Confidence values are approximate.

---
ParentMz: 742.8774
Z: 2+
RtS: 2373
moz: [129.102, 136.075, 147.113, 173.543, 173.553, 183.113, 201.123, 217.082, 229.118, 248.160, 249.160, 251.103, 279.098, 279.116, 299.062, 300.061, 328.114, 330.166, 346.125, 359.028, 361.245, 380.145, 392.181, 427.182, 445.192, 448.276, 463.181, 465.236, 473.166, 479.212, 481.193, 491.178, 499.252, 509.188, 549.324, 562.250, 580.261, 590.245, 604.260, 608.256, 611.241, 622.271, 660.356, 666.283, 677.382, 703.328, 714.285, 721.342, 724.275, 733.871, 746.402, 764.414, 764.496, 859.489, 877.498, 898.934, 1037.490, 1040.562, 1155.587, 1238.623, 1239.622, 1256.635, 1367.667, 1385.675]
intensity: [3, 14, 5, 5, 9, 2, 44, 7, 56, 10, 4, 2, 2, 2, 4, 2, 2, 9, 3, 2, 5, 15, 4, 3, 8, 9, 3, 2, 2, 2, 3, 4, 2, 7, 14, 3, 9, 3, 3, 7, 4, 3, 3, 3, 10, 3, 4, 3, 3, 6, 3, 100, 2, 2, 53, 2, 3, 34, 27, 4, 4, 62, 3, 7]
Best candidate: VETDYISQTSLTK [very high]
Modifications: none; Chemical formula: C64H105N15O25; Theoretical neutral mass: 1483.7406 Da; Matched intensity: 88%; Bond coverage: 12 of 12; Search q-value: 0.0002; Protein: Macrophage-expressed gene 1 protein (Mpeg1, A1L314); Species: Mus musculus; Measured neutral mass: 1483.740 Da; Order not shown by the fragments: none
Labelled peaks:
- y7, 764.414
- y11, 1256.635
- b2, 229.118
- y8, 877.498
- a2, 201.123
- y9, 1040.562
- y10, 1155.587
- int. TDY, 380.145
- immonium Y, 136.075
- y5, 549.324
- y6, 677.382
- y2, 248.160
- a5, 580.261
- b3, 330.166
- y4, 448.276
- b4, 445.192
- b5, 608.256
- int. ETDY, 509.188
- int. TD, 217.082
- y12, 1385.675
- p-H2O²⁺, 733.871
- y3, 361.245
- y1, 147.113
- y11-H2O isotope, 1239.622
- int. DYI, 392.181
- y11-H2O, 1238.623
- y1-H2O, 129.102
- int. ETD, 346.125
- y12-H2O, 1367.667
- b4-H2O, 427.182
- y6-NH3, 660.356
- b5-H2O, 590.245
- b6, 721.342
- b6-H2O, 703.328
- y7-H2O, 746.402
- int. DY-CO, 251.103
- int. DYIS, 479.212
- y8-H2O, 859.489
- int. ETD-H2O, 328.114
- int. DY, 279.098

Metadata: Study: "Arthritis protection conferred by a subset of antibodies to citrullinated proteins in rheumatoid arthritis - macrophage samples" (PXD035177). Sample: Mus musculus. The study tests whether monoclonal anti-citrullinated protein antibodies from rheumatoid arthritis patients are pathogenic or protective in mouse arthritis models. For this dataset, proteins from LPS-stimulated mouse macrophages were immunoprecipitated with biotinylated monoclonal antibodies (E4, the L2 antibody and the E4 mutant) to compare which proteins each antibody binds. Sample conditions: material: macrophage protein extract; treatment: LPS stimulation overnight; dose: 500 ng/ml LPS; extract: immunoprecipitation with biotinylated monoclonal antibody. The protease here was trypsin. Fragment spectra were generated by HCD and measured on Orbitrap Fusion Lumos.